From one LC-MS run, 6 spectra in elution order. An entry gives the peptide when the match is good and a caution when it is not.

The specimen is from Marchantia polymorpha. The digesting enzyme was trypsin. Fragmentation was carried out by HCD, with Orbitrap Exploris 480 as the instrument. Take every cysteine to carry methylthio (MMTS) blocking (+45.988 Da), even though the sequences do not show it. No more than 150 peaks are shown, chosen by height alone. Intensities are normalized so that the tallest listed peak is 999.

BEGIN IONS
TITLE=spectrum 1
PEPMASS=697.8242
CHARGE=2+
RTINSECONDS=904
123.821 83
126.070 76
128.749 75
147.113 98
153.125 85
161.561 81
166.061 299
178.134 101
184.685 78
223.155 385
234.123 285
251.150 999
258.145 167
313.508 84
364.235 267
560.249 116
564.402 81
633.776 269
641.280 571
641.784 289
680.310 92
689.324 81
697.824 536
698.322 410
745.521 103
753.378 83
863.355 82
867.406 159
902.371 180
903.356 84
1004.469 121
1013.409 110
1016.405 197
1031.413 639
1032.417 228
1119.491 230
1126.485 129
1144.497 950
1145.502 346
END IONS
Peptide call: LHIEGASHHDEK + a sodium ion in place of a proton (+21.982 Da) (site open)
Confidence in the match: fairly high
Lower-ranked matches: nothing close
From protein: Uncharacterized protein (AXG93_786s1030, A0A176WKC5); Protein positions: 36-47; Organism: Marchantia polymorpha
Fragment assignments:
y(1)	147.11
y(9)	1031.41
y(10)	1144.50
y(11)^2+	641.28
b(2)	251.15
b(3)	364.24
b(8)	867.41
b(9)	1004.47
b(10)	1119.49
b(10)^2+	560.25
y(2)-H2O	258.15
y(8)-NH3	863.36
y(9)-H2O	1013.41
y(10)-H2O	1126.49
a(2)	223.16
precursor^2+	697.82
y(11)^2+ isotope	641.78
precursor^2+ isotope	698.32
y(9) isotope	1032.42
y(10) isotope	1145.50

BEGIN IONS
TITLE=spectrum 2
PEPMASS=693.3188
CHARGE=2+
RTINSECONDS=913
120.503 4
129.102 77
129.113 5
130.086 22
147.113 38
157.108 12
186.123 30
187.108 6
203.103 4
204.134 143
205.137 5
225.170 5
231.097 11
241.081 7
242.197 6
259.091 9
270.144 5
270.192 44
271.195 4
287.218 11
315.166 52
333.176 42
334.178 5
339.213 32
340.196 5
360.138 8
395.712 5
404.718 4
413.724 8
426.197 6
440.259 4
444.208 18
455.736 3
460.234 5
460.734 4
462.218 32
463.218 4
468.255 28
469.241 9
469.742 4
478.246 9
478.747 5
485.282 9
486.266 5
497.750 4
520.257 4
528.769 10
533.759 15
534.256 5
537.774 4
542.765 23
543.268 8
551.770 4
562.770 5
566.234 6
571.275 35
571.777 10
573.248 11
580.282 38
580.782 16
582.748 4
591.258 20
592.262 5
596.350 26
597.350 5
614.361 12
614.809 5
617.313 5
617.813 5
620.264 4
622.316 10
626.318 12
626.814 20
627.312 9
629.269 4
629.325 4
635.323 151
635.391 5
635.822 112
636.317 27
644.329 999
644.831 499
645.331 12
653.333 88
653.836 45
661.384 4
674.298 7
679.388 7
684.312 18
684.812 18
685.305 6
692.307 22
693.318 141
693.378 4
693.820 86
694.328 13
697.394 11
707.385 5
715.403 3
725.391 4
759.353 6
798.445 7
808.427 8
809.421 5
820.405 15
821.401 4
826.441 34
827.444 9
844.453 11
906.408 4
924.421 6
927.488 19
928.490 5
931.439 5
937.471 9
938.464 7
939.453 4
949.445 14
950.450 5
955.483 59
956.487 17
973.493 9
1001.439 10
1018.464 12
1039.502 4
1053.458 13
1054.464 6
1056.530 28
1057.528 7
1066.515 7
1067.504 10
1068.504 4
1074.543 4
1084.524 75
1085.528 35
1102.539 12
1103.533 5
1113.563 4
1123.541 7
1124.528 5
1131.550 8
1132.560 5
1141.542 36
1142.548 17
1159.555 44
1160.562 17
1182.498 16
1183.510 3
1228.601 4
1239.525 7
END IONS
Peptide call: RLS[Phospho]EKTEEEGK
Confidence in the match: high
Lower-ranked matches: nothing close
Precursor error: -0.4 ppm; Matched intensity: 74%; From protein: non-specific serine/threonine protein kinase (AXG93_2587s1380, A0A176WSA1); Protein positions: 704-714; Organism: Marchantia polymorpha
Fragment assignments:
y(1)	147.11
y(2)	204.13
y(3)	333.18
y(4)	462.22
y(5)	591.26
y(7)	820.41
y(8)	949.45
b(2)	270.19
b(4)	566.23
b(7)	924.42
b(8)	1053.46
b(9)	1182.50
b(10)	1239.53
b(10)^2+	620.26
y(1)-H2O	129.10
y(1)-NH3	130.09
y(2)-H2O	186.12
y(2)-NH3	187.11
y(3)-H2O	315.17
y(4)-H2O	444.21
y(5)-H2O	573.25
y(6)-H2O	674.30
y(8)-H2O	931.44
y(9)-H3PO4	1018.46
y(10)-H3PO4	1131.55
b(3)-H3PO4	339.21
b(4)-H3PO4	468.26
b(5)-H3PO4	596.35
b(6)-H3PO4	697.39
b(7)-H3PO4	826.44
b(7)-H2O	906.41
b(7)-H3PO4^2+	413.72
b(8)-H3PO4	955.48
b(8)-H3PO4^2+	478.25
b(9)-H3PO4	1084.52
b(9)-H3PO4^2+	542.77
b(9)-H2O^2+	582.75
b(10)-H3PO4	1141.54
b(10)-H3PO4^2+	571.28
a(1)	129.11
a(2)	242.20
precursor-H3PO4^2+	644.33
precursor-H2O^2+	684.31
precursor^2+	693.32
int TE-CO	203.10
int TE	231.10
int EE-H2O	241.08
int EE	259.09
int TEE	360.14
y(2) isotope	205.14
b(2) isotope	271.20
y(3) isotope	334.18
y(4) isotope	463.22
b(8)-H3PO4^2+ isotope	478.75
b(9)-H3PO4^2+ isotope	543.27
b(10)-H3PO4^2+ isotope	571.78
y(5) isotope	592.26
b(5)-H3PO4 isotope	597.35
precursor-H3PO4^2+ isotope	644.83
precursor-H3PO4^2+ 2nd isotope	645.33
precursor-H2O^2+ isotope	684.81
precursor^2+ isotope	693.82
y(7) isotope	821.40
b(7)-H3PO4 isotope	827.44
y(8) isotope	950.45
b(8)-H3PO4 isotope	956.49
b(8) isotope	1054.46
b(9)-H3PO4 isotope	1085.53
y(10)-H3PO4 isotope	1132.56
b(10)-H3PO4 isotope	1142.55
b(9) isotope	1183.51

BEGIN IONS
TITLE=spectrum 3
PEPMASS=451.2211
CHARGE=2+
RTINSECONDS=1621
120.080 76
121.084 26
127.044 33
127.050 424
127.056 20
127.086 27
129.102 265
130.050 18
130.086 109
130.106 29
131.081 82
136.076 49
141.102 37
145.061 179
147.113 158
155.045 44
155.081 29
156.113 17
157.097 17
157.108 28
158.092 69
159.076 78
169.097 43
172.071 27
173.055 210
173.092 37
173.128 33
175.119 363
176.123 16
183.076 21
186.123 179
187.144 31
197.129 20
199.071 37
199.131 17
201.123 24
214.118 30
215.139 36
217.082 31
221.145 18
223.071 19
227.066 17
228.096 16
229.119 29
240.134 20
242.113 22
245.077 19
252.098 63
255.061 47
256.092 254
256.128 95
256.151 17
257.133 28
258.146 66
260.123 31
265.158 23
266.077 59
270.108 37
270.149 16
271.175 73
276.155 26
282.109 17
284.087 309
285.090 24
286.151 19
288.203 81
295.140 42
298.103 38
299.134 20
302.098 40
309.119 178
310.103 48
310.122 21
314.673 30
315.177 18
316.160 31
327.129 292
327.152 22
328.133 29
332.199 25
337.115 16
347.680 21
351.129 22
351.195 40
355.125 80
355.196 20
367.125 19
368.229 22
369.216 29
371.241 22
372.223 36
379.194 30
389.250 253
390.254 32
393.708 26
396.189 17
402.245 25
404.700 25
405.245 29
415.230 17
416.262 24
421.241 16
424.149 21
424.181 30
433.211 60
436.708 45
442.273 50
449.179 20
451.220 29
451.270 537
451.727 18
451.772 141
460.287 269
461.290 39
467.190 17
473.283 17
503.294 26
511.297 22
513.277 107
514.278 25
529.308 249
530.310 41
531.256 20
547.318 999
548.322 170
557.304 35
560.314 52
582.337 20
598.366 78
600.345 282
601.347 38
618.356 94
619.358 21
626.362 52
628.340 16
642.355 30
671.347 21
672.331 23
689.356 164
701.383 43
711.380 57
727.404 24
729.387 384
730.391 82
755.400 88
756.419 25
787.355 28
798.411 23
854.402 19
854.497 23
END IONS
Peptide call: GDE[Dehydrated]ASATLR
Confidence in the match: low
Lower-ranked matches: GDEAS[Dehydrated]ATLR, very low
The peaks do not settle the modification site.
From protein: CP-type G domain-containing protein (AXG93_4697s1010, A0A176VR49); Protein positions: 338-346; Organism: Marchantia polymorpha
Fragment assignments, taking the likeliest candidate:
y(1)	175.12
y(2)	288.20
y(3)	389.25
y(4)	460.29
y(5)	547.32
y(6)	618.36
y(7)	729.39
b(2)	173.06
b(3)	284.09
b(4)	355.13
y(1)-H2O	157.11
y(1)-NH3	158.09
y(2)-NH3	271.18
y(3)-H2O	371.24
y(3)-NH3	372.22
y(4)-H2O	442.27
y(5)-H2O	529.31
y(5)-H2O^2+	265.16
y(6)-H2O	600.35
y(7)-H2O	711.38
b(2)-H2O	155.05
b(3)-H2O	266.08
b(4)-H2O	337.12
b(5)-H2O	424.15
a(2)	145.06
a(3)	256.09
a(4)	327.13
precursor^2+	451.22
int AS-CO	131.08
int E[Dehydrated]A-CO	155.08
int AS	159.08
int AT	173.09
int E[Dehydrated]A	183.08
int TL-CO	187.14
int TL-H2O	197.13
int DE[Dehydrated]-CO	199.07
int TL	215.14
int DE[Dehydrated]	227.07
int SAT-H2O	242.11
int E[Dehydrated]AS-H2O	252.10
int SAT	260.12
int E[Dehydrated]AS	270.11
int DE[Dehydrated]A	298.10
y(1) isotope	176.12
b(3) isotope	285.09
a(4) isotope	328.13
y(3) isotope	390.25
y(4) isotope	461.29
y(5)-H2O isotope	530.31
y(5) isotope	548.32
y(6)-H2O isotope	601.35
y(6) isotope	619.36
y(7) isotope	730.39

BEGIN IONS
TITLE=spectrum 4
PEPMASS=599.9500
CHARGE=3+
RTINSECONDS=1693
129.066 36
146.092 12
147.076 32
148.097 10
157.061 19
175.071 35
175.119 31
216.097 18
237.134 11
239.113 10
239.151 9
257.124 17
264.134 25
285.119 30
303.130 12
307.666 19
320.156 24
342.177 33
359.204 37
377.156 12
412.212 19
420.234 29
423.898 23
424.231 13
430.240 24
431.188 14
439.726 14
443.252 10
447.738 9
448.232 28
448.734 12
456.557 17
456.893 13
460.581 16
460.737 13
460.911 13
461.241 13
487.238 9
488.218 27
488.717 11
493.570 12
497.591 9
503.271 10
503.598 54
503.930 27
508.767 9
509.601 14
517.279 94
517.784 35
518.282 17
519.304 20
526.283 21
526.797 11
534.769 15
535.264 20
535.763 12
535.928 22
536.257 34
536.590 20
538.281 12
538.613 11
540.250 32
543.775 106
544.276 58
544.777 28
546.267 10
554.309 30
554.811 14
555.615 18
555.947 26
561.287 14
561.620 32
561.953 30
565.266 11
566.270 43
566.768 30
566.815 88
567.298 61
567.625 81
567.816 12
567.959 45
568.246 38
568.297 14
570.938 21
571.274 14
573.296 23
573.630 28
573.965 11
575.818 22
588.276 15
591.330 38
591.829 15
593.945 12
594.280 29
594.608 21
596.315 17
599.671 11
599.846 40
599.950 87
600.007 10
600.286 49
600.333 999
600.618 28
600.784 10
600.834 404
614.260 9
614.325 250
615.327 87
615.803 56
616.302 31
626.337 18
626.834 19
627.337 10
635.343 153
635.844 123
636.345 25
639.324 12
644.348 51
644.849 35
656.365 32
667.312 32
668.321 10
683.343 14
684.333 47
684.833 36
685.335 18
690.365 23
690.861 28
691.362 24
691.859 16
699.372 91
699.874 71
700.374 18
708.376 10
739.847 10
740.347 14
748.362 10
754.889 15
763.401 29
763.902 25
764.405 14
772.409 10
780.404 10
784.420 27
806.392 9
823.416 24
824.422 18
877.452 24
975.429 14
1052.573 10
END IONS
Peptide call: SSQQHVRPPS[Phospho]PSAPSR
Confidence in the match: high
Lower-ranked matches: nothing close
Precursor error: -2.1 ppm; Matched intensity: 44%
Fragment assignments:
y(1)	175.12
y(3)	359.20
y(4)	430.24
y(6)	614.33
y(6)^2+	307.67
y(9)	975.43
y(9)^2+	488.22
y(10)^2+	566.27
y(11)^2+	615.80
y(12)^2+	684.33
y(13)^2+	748.36
y(15)^3+	570.94
b(2)	175.07
b(3)	303.13
b(4)	431.19
b(5)	568.25
b(6)	667.31
b(7)	823.42
b(7)^2+	412.21
b(8)^2+	460.74
y(3)-NH3	342.18
y(6)-H2O	596.32
y(7)-H3PO4	683.34
y(8)-H3PO4	780.40
y(9)-H3PO4	877.45
y(11)-H3PO4^2+	566.82
y(12)-H3PO4^2+	635.34
y(13)-H3PO4^2+	699.37
y(13)-NH3^2+	739.85
y(14)-H3PO4^2+	763.40
b(2)-H2O	157.06
b(3)-H2O	285.12
b(7)-NH3	806.39
b(10)-H3PO4^2+	543.78
a(2)	147.08
a(5)	540.25
a(6)	639.32
precursor-H3PO4^3+	567.30
precursor-H2O^3+	593.95
precursor-NH3^3+	594.28
precursor^3+	599.95
int SQ	216.10
int HV	237.13
int QQ	257.12
b(8)^2+ isotope	461.24
y(9)^2+ isotope	488.72
b(10)-H3PO4^2+ isotope	544.28
b(10)-H3PO4^2+ 2nd isotope	544.78
y(10)^2+ isotope	566.77
y(15)^3+ isotope	571.27
precursor^3+ isotope	600.29
precursor^3+ 2nd isotope	600.62
y(6) isotope	615.33
y(11)^2+ isotope	616.30
y(12)-H3PO4^2+ isotope	635.84
y(12)-H3PO4^2+ 2nd isotope	636.35
b(6) isotope	668.32
y(12)^2+ isotope	684.83
y(12)^2+ 2nd isotope	685.34
y(13)-H3PO4^2+ isotope	699.87
y(13)-H3PO4^2+ 2nd isotope	700.37
y(13)-NH3^2+ isotope	740.35
y(14)-H3PO4^2+ isotope	763.90
y(14)-H3PO4^2+ 2nd isotope	764.41
b(7) isotope	824.42

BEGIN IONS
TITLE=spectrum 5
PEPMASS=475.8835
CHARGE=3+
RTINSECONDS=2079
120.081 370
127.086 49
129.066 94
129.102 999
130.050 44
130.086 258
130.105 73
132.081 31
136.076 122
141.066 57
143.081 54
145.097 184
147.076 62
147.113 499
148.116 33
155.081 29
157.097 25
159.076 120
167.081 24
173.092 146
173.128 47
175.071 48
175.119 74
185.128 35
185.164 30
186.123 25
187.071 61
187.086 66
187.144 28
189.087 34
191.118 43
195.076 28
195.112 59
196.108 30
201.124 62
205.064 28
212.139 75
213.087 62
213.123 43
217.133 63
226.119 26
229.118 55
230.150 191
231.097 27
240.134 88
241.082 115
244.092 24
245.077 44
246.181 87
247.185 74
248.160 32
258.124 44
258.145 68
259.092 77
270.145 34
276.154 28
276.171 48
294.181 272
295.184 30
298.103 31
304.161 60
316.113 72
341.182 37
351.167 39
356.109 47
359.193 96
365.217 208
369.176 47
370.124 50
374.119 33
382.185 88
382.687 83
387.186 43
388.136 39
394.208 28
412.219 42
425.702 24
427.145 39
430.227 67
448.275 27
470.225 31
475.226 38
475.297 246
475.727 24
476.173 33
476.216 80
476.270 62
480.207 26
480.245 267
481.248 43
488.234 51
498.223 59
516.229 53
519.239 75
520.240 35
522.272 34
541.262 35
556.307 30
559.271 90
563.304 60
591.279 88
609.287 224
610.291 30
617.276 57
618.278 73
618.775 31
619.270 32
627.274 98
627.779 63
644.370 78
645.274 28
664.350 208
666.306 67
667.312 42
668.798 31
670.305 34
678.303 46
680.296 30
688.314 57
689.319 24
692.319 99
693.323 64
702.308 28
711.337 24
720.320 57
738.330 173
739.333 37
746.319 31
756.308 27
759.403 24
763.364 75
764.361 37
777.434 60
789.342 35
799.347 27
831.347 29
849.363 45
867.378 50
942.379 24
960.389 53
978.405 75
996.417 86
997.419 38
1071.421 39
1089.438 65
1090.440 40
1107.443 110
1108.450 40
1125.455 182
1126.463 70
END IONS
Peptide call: ATKEEEEEDAFK
Confidence in the match: high
Lower-ranked matches: nothing close
Precursor error: -1.4 ppm; Matched intensity: 61%; From protein: Remorin C-terminal domain-containing protein (AXG93_4332s1040, A0A176W2E2); Protein positions: 702-713; Organism: Marchantia polymorpha
Fragment assignments:
y(1)	147.11
y(2)	294.18
y(3)	365.22
y(4)	480.25
y(5)	609.29
y(6)	738.33
y(7)	867.38
y(8)	996.42
y(9)	1125.46
y(10)^2+	627.27
b(2)	173.09
b(4)	430.23
b(5)	559.27
b(6)	688.31
y(1)-H2O	129.10
y(1)-NH3	130.09
y(2)-H2O	276.17
y(5)-H2O	591.28
y(6)-H2O	720.32
y(7)-H2O	849.36
y(8)-H2O	978.41
y(9)-H2O	1107.44
y(10)-H2O^2+	618.28
y(11)-H2O^2+	668.80
b(2)-H2O	155.08
b(4)-H2O	412.22
b(5)-H2O	541.26
b(6)-H2O	670.31
b(7)-H2O	799.35
a(2)	145.10
int DA-CO	159.08
int DA	187.07
int TK-H2O	212.14
int TK	230.15
int EE-CO	231.10
int KE-H2O	240.13
int EE-H2O	241.08
int ED	245.08
int KE	258.15
int EE	259.09
int EDA-H2O	298.10
int EDA	316.11
int TKE-H2O	341.18
int EED-H2O	356.11
int TKE	359.19
int KEE-H2O	369.18
int EEE-H2O	370.12
int EED	374.12
int KEE	387.19
int EEE	388.14
int TKEE	488.23
int KEEE	516.23
Imm-F	120.08
y(1)-H2O isotope	130.11
y(1) isotope	148.12
y(2) isotope	295.18
y(4) isotope	481.25
y(5) isotope	610.29
y(10)-H2O^2+ isotope	618.78
y(10)^2+ isotope	627.78
b(6) isotope	689.32
y(6) isotope	739.33
y(8) isotope	997.42
y(9)-H2O isotope	1108.45
y(9) isotope	1126.46

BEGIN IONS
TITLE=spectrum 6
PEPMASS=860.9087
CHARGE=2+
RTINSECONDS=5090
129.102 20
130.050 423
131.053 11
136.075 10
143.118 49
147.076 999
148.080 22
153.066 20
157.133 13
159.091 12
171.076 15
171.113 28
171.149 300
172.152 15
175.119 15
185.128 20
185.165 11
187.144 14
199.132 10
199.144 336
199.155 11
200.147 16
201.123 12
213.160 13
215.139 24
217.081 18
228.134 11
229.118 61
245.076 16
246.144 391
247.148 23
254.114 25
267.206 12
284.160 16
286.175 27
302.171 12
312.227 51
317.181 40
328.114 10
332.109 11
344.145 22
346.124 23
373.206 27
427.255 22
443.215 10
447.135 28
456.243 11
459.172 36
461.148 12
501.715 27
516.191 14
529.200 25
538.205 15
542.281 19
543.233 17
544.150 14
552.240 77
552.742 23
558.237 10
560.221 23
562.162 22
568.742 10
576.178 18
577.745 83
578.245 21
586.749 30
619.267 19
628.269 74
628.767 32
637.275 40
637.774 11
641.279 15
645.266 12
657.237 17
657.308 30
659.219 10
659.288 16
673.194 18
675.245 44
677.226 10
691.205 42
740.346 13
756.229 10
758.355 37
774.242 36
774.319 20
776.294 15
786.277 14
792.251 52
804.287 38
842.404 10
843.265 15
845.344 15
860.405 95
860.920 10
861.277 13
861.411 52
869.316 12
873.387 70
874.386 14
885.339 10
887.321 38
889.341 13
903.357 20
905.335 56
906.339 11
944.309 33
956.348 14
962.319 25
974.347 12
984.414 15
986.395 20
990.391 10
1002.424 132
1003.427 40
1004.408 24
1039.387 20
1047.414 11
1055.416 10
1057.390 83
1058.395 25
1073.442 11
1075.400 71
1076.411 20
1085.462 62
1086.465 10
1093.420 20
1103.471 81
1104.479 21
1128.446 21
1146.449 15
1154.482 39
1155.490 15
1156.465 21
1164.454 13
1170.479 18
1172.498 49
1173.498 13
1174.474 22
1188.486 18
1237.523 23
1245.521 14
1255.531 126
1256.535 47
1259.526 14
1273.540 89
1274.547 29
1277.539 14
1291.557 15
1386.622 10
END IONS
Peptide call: VVIDDDTDETSTLAVQ
Confidence in the match: high
Lower-ranked matches: nothing close
Precursor error: -1.3 ppm; Matched intensity: 63%; From protein: Uncharacterized protein (AXG93_1823s1020, A0A176VWK6); Protein positions: 1760-1775; Organism: Marchantia polymorpha
Fragment assignments:
y(1)	147.08
y(2)	246.14
y(3)	317.18
b(2)	199.14
b(3)	312.23
b(4)	427.26
b(5)	542.28
b(6)	657.31
b(7)	758.36
b(8)	873.39
b(9)	1002.42
b(10)	1103.47
b(12)	1291.56
y(1)-NH3	130.05
y(2)-H2O	228.13
y(2)-NH3	229.12
y(12)-NH3	1277.54
b(7)-H2O	740.35
b(9)-H2O	984.41
b(10)-H2O	1085.46
b(11)-H2O	1172.50
b(12)-H2O	1273.54
b(13)-H2O	1386.62
a(2)	171.15
int AV-CO	143.12
int LA-CO	157.13
int AV	171.11
int LA	185.13
int VI-CO	185.17
int TL-CO	187.14
int VI	213.16
int TL	215.14
int DT	217.08
int DE	245.08
int STL-H2O	284.16
int TLA	286.18
int STL	302.17
int TDE-H2O	328.11
int DDT	332.11
int IDD	344.15
int TDE	346.12
int STLA	373.21
int VIDD	443.22
int DDDT	447.14
int IDDD	459.17
int DTDE	461.15
y(1)-NH3 isotope	131.05
y(1) isotope	148.08
a(2) isotope	172.15
b(2) isotope	200.15
y(2) isotope	247.15
b(8) isotope	874.39
b(9) isotope	1003.43
b(10)-H2O isotope	1086.47
b(10) isotope	1104.48
b(11)-H2O isotope	1173.50
b(12)-H2O isotope	1274.55